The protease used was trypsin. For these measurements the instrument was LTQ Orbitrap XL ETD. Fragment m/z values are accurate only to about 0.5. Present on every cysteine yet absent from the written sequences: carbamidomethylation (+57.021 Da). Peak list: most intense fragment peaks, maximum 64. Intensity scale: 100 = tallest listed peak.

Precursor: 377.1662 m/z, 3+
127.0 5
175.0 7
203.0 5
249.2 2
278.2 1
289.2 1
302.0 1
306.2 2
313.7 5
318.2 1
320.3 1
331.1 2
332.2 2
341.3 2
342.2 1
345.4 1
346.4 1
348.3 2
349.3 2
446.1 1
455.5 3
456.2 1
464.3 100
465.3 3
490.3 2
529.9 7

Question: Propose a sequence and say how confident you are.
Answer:
#1 AMWDAHENR - 0.99

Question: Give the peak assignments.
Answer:
- b2, 203.0
- y5++, 313.7
- y7++, 464.3
- y8++, 529.9